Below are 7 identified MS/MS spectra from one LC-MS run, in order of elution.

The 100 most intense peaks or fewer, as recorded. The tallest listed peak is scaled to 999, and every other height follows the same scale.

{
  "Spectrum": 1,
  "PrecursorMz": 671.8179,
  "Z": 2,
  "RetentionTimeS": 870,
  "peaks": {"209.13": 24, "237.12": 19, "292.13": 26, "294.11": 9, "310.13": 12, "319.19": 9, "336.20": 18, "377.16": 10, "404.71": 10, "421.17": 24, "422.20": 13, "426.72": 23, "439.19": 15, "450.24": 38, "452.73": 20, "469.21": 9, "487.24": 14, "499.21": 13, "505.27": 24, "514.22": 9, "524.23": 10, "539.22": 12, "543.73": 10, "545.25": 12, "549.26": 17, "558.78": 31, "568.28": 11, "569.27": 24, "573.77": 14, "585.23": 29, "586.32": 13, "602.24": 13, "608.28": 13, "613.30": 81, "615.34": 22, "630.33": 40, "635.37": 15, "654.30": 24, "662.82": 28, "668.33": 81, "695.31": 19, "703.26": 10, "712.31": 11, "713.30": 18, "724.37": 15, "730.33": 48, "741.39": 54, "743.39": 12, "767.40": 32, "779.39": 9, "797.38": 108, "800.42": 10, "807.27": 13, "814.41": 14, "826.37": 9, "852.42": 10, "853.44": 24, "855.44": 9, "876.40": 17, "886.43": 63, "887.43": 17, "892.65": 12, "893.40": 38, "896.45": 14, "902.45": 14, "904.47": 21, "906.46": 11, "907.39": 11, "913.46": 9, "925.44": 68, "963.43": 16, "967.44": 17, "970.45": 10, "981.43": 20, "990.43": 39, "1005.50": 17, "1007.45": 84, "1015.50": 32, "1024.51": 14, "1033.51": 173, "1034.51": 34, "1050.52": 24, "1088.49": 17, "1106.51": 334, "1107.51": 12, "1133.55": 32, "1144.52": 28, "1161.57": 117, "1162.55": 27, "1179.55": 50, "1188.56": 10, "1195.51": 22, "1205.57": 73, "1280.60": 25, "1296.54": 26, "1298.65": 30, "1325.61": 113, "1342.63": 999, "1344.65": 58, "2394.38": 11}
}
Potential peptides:
* HVVNYKYEQY (confident, 99%)
Modified residues: none | Elemental formula: C63H87N15O18 | Theoretical neutral mass: 1341.6354 Da | Bonds covered: 9 of 9 | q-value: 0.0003
What each peak is:
209.13: a2
237.12: b2
310.13: y2
336.20: b3
421.17: y3-H2O
439.19: y3
450.24: b4
452.73: b7++
505.27: internal VNYK
545.25: y8-NH3++
549.26: internal KYEQ
569.27: internal NYKY
585.23: y4-NH3
602.24: y4
613.30: b5
662.82: p-H2O++
712.31: y5-H2O
713.30: y5-NH3
724.37: b6-NH3
730.33: y5
741.39: b6
876.40: y6-NH3
886.43: b7-H2O
887.43: b7-H2O isotope
893.40: y6
904.47: b7
990.43: y7-NH3
1005.50: a8
1007.45: y7
1015.50: b8-H2O
1033.51: b8
1034.51: b8 isotope
1088.49: y8-H2O
1106.51: y8
1107.51: y8 isotope
1133.55: a9
1144.52: b9-NH3
1161.57: b9
1188.56: y9-NH3
1205.57: y9
1342.63: p

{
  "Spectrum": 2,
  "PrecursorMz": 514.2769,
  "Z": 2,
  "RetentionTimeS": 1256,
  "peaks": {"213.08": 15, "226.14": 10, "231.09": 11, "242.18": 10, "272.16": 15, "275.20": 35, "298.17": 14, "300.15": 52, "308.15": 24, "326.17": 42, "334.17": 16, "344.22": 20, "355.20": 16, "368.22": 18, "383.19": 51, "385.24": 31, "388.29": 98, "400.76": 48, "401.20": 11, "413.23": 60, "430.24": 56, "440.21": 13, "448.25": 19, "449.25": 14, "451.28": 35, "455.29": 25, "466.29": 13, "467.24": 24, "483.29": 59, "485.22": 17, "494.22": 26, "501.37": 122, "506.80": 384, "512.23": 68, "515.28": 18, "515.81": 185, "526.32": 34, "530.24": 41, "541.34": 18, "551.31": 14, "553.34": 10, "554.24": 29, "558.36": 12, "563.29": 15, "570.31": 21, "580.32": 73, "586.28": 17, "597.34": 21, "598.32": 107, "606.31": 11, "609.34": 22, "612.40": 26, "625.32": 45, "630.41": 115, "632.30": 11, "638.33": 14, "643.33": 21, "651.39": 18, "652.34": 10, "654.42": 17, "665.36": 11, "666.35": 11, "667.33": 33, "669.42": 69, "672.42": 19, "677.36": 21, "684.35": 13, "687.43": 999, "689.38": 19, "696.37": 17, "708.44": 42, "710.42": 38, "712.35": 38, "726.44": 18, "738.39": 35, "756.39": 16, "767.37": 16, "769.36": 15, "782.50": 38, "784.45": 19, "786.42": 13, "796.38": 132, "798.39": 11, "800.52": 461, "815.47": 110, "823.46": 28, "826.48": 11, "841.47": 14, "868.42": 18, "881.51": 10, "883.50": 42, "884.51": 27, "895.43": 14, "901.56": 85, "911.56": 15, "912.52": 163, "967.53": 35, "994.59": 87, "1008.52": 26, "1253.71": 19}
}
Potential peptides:
* DPKGSLPKW (probable, 85%)
* WATGNIAVVP (unlikely, 5%)
Modified residues: none | Elemental formula: C48H74N12O13 | Theoretical neutral mass: 1026.5498 Da | Bonds covered: 4 of 8 | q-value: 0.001
What each peak is (top candidate):
213.08: b2
430.24: y3
448.25: y8-NH3++
570.31: a6
598.32: b6
677.36: b7-H2O
815.47: y7
823.46: b8
912.52: y8

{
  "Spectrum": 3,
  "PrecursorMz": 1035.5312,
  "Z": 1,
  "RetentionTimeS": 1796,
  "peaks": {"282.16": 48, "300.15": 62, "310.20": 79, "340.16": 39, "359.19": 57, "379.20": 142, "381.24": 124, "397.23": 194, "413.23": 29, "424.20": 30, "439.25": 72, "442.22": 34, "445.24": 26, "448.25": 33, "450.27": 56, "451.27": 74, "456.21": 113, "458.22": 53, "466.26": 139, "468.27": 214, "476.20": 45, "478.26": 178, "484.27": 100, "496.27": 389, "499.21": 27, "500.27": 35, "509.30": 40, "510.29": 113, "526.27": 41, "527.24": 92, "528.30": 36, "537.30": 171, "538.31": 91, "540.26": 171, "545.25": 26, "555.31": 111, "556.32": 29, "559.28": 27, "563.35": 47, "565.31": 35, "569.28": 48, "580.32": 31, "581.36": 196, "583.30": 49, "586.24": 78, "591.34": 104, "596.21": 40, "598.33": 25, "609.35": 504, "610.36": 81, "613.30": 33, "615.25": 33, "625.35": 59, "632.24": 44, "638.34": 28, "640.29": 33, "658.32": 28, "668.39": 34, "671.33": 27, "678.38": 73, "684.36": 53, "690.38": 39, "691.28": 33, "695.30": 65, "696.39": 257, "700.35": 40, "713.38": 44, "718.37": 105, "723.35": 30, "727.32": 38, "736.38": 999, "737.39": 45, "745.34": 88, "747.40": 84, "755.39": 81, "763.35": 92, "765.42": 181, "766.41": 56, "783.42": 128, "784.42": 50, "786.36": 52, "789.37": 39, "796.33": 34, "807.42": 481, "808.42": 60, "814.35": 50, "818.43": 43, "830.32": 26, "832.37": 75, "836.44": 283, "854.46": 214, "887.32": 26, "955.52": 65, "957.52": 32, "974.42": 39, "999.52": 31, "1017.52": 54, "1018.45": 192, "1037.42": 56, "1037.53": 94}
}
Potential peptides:
* EVAPVISSAY (confident, 99%)
Modified residues: none | Elemental formula: C47H74N10O16 | Theoretical neutral mass: 1034.5284 Da | Bonds covered: 7 of 9 | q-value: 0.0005
What each peak is:
300.15: b3
310.20: internal PVI
359.19: internal ISSA
381.24: internal APVI
478.26: b5-H2O
484.27: internal PVISS
496.27: b5
540.26: y5
555.31: internal PVISSA
556.32: internal PVISSA isotope
581.36: a6
591.34: b6-H2O
609.35: b6
610.36: b6 isotope
668.39: a7
678.38: b7-H2O
696.39: b7
718.37: y7-H2O
736.38: y7
737.39: y7 isotope
765.42: b8-H2O
766.41: b8-H2O isotope
783.42: b8
784.42: b8 isotope
807.42: y8
808.42: y8 isotope
836.44: b9-H2O
854.46: b9
1017.52: p-H2O

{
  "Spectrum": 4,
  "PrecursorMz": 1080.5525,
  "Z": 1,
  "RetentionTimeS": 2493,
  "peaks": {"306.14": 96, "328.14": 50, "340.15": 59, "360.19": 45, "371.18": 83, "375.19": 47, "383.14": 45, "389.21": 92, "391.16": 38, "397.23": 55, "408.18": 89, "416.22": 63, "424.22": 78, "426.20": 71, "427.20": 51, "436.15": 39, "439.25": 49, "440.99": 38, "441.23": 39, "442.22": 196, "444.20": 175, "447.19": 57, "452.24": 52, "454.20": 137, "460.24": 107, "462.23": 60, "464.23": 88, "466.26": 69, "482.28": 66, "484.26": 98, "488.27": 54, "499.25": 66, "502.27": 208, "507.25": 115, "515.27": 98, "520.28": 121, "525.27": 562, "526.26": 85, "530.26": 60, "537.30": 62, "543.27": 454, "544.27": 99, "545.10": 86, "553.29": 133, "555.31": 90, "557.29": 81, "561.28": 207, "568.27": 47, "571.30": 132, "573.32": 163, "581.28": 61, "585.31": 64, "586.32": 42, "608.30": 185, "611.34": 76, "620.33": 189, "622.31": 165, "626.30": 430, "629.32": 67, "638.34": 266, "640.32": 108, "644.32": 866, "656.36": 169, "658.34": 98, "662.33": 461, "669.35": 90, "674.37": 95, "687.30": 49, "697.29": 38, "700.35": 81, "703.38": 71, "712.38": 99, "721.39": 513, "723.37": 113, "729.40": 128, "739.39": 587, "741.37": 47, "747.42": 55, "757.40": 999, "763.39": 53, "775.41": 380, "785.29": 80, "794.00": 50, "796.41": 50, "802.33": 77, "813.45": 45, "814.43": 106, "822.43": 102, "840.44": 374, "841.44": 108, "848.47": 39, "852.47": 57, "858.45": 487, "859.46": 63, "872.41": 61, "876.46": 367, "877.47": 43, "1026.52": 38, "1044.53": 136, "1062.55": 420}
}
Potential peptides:
* TTATSVTLTW (confident, 99%)
Modified residues: none | Elemental formula: C48H77N11O17 | Theoretical neutral mass: 1079.5499 Da | Bonds covered: 6 of 9 | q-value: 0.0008
What each peak is:
306.14: y2
375.19: b4
444.20: b5-H2O
462.23: b5
502.27: y4-H2O
520.28: y4
543.27: b6-H2O
544.27: b6-H2O isotope
561.28: b6
644.32: b7-H2O
662.33: b7
747.42: a8
757.40: b8-H2O
775.41: b8
848.47: a9
858.45: b9-H2O
859.46: b9-H2O isotope
876.46: b9
877.47: b9 isotope
1062.55: p-H2O

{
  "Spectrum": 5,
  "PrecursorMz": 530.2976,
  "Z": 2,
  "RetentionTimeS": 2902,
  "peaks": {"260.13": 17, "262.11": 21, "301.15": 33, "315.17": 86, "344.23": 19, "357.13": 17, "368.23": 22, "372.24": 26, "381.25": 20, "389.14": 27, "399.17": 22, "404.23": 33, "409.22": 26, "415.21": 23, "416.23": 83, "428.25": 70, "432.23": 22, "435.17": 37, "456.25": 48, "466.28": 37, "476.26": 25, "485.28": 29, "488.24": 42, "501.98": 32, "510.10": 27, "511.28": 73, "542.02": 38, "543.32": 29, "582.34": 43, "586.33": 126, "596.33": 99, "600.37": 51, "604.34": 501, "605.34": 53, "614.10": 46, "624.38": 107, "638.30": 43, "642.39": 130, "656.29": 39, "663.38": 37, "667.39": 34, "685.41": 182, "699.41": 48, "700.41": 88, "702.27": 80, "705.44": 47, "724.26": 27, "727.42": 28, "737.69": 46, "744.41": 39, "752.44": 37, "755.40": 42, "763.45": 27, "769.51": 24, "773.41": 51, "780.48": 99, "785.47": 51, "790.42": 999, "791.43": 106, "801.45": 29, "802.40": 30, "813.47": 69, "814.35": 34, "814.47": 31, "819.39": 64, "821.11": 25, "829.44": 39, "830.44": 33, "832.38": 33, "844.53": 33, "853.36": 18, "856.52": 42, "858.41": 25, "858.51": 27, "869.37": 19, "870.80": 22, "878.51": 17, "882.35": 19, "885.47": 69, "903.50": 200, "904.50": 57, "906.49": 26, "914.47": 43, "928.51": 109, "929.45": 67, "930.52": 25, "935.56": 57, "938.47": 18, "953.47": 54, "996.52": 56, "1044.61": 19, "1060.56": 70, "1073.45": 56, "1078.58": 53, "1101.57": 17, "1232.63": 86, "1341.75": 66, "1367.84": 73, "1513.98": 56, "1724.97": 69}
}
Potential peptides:
* GVIWKTIGW (confident, 99%)
Modified residues: none | Elemental formula: C53H78N12O11 | Theoretical neutral mass: 1058.5913 Da | Bonds covered: 7 of 8 | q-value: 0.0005
What each peak is:
262.11: y2
416.23: internal WKT
428.25: b8++
456.25: b4
476.26: y4
586.33: y5-H2O
604.34: y5
605.34: y5 isotope
667.39: b6-H2O
685.41: b6
773.41: y6-NH3
780.48: b7-H2O
790.42: y6
791.43: y6 isotope
885.47: y7-H2O
903.50: y7
904.50: y7 isotope

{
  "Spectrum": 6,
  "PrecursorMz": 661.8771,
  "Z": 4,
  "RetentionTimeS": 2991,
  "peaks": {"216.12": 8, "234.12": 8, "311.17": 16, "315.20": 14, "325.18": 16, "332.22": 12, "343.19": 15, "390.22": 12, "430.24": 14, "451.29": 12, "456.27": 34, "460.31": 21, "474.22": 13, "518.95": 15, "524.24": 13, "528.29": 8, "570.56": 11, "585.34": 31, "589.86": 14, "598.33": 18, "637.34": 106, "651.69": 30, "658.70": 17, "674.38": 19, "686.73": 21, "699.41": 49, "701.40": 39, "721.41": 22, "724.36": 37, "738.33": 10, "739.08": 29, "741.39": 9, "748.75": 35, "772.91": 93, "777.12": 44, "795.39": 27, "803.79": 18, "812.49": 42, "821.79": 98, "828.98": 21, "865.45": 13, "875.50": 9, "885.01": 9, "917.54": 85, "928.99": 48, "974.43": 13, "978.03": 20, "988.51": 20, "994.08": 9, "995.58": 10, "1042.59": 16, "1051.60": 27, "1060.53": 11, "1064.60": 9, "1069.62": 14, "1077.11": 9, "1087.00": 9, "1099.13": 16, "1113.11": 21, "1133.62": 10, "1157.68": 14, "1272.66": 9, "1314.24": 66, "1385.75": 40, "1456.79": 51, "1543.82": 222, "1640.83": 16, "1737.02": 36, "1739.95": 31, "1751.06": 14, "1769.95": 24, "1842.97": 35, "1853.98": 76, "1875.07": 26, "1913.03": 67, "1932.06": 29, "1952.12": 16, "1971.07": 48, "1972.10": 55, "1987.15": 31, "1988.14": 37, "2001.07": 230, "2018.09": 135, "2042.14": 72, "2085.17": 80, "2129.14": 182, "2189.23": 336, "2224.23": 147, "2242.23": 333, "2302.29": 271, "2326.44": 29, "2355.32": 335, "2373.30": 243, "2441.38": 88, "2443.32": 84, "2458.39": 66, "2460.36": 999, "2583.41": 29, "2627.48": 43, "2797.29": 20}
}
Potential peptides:
* ALSALSDLHAHKLRVDPVNFKLLS (probable, 90%)
Modified residues: none | Elemental formula: C120H198N34O33 | Theoretical neutral mass: 2643.4861 Da | Bonds covered: 11 of 23 | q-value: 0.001
What each peak is:
311.17: internal PVN
315.20: a4
325.18: b4-H2O
332.22: y3
343.19: b4
390.22: internal NFK
456.27: b5
460.31: y4
699.41: internal PVNFKL
701.40: y18+++
721.41: y6
917.54: y8
994.08: y17++
1042.59: y18-H2O++
1051.60: y18++
1737.02: y15
1987.15: y17
1988.14: y17 isotope
2085.17: y18-NH3
2189.23: y19
2302.29: y20
2355.32: y21-H2O
2373.30: y21
2443.32: y22-NH3
2460.36: y22

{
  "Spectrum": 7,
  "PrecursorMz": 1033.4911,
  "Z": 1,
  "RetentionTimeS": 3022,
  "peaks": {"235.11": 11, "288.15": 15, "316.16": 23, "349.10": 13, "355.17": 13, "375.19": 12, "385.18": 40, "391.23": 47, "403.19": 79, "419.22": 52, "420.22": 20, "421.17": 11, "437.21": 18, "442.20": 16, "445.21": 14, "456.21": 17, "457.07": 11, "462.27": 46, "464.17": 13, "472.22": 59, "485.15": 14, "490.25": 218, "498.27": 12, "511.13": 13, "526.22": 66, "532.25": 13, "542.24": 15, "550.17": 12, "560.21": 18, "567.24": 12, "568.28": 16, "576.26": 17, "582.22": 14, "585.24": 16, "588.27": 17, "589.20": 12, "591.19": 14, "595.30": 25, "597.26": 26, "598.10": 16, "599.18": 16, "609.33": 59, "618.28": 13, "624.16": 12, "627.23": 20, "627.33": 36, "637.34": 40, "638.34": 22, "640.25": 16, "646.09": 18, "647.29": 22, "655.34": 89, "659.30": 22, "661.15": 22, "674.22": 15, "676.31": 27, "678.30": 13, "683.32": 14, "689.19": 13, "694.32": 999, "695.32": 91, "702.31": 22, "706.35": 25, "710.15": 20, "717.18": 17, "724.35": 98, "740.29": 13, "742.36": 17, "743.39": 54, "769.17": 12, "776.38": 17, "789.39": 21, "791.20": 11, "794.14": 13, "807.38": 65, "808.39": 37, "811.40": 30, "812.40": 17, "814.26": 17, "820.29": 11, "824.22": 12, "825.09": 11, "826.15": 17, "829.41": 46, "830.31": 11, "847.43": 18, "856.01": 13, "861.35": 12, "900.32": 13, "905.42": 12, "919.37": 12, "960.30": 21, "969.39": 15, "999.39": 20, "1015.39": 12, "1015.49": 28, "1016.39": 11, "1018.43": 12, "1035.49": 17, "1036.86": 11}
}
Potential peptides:
* EPIPAFSSW (confident, 99%)
Modified residues: none | Elemental formula: C50H68N10O14 | Theoretical neutral mass: 1032.4916 Da | Bonds covered: 7 of 8 | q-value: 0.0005
What each peak is:
235.11: internal FS
316.16: internal PAF
403.19: internal PAFS
419.22: b4-H2O
420.22: b4-H2O isotope
526.22: y4
597.26: y5
637.34: b6-H2O
638.34: b6-H2O isotope
655.34: b6
676.31: y6-H2O
694.32: y6
695.32: y6 isotope
724.35: b7-H2O
742.36: b7
789.39: y7-H2O
807.38: y7
808.39: y7 isotope
811.40: b8-H2O
812.40: b8-H2O isotope
829.41: b8
1015.49: p-H2O

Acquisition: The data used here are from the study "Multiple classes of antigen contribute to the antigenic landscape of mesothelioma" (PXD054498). organism=Homo sapiens. Conditions of this sample: material: pleural effusion cells; clinical group: epithelioid malignant pleural mesothelioma; extract: HLA class I peptides (W6/32 immunoprecipitation). The spectra come from peptides that were not subjected to protease digestion. The measurements were made on Bruker Daltonics timsTOF series.